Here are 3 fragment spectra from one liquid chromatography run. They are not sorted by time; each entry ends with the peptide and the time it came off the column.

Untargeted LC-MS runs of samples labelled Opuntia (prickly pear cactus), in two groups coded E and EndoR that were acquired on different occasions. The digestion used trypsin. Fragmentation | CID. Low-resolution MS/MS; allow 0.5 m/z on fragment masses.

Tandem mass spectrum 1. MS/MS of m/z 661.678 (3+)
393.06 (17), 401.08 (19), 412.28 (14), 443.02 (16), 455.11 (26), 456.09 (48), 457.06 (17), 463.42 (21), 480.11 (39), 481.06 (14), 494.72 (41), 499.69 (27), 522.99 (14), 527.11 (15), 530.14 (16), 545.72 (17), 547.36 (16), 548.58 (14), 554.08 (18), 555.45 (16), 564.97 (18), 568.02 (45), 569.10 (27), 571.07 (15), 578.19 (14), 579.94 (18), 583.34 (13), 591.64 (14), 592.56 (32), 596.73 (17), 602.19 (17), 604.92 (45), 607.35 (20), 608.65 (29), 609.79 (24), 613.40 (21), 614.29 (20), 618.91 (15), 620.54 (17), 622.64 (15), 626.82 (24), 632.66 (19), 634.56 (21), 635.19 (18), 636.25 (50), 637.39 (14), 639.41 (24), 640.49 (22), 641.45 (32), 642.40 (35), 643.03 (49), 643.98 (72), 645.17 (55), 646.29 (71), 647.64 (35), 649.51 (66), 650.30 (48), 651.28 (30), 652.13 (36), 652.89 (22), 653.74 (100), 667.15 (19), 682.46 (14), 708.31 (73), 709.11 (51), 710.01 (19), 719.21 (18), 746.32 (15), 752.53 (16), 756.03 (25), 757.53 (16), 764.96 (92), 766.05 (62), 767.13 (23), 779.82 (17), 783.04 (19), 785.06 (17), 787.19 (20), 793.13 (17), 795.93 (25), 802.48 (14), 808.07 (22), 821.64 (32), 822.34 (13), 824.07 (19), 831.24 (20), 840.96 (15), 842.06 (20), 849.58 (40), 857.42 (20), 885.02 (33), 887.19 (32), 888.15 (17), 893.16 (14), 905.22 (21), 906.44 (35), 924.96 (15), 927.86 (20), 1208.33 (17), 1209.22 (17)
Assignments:
m/z 393.06: y3+
m/z 480.11: y4+
m/z 708.31: y12++
m/z 764.96: y13++
m/z 821.64: y14++
m/z 752.53: b15++
m/z 795.93: b16++
m/z 905.22: b18++
m/z 481.06: y4+ isotope
Matches:
1. GAAAAIIVYDITSQESFAR [very high, 99%]
Eluted at 77.4 min

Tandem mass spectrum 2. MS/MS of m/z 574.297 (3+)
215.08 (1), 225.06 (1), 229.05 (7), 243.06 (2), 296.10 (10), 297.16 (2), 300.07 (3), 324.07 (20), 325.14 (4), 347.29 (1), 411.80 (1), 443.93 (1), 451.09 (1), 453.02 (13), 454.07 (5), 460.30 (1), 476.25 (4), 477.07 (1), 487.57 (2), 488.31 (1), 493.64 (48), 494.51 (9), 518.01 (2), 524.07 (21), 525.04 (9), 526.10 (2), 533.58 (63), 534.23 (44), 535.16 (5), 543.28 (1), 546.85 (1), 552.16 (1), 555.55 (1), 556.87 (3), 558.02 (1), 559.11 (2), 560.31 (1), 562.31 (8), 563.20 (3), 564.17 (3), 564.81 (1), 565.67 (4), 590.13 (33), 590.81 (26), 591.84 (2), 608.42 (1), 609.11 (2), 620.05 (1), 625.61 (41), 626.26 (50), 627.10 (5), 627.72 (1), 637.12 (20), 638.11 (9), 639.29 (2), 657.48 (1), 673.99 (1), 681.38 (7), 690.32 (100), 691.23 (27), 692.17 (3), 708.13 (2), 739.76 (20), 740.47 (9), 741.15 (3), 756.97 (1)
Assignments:
m/z 476.25: y7++
m/z 533.58: y8++
m/z 590.13: y9++
m/z 626.26: y10++
m/z 690.32: y11++
m/z 739.76: y12++
m/z 493.64: y12+++
m/z 243.06: b2+
m/z 562.31: y4-NH3+
m/z 681.38: y11-H2O++
m/z 324.07: b3-H2O+
m/z 563.20: y4-NH3+ isotope
Matches:
1. ELVEAIDEENKYIR [very high, 99%]
Eluted at 48.3 min

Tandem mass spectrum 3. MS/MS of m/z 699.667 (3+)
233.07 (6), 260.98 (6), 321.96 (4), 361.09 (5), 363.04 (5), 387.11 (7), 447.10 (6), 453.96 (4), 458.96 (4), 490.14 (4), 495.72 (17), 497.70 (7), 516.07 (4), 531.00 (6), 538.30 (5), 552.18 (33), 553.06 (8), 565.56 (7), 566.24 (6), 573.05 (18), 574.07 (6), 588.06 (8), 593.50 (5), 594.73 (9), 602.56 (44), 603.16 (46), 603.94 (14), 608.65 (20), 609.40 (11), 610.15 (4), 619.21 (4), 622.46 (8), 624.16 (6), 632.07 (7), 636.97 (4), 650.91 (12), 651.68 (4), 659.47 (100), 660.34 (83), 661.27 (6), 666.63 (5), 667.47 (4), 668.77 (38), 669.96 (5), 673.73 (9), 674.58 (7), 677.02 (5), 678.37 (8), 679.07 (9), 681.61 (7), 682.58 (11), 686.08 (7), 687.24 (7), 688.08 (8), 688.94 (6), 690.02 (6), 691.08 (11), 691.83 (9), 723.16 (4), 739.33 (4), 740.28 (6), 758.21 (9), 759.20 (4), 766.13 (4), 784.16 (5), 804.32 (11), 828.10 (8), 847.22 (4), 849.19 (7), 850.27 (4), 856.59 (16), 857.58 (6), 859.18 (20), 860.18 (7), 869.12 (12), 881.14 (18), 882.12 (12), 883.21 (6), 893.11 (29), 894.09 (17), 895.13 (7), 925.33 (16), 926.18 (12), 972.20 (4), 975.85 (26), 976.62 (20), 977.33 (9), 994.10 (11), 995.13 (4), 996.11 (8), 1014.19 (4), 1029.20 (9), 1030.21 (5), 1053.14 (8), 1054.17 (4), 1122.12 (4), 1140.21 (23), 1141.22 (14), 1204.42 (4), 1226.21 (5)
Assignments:
m/z 619.21: y5+
m/z 881.14: y7+
m/z 603.16: y10++
m/z 495.72: b9++
m/z 552.18: b10++
m/z 608.65: b11++
m/z 869.12: b15++
m/z 925.33: b16++
m/z 975.85: b17++
m/z 804.32: b14++ or b7-H2O+
m/z 882.12: y7+ isotope
Matches:
1. DYHDPPPAPLIDM(ox)EELTK [very high, 99%]
Eluted at 52.0 min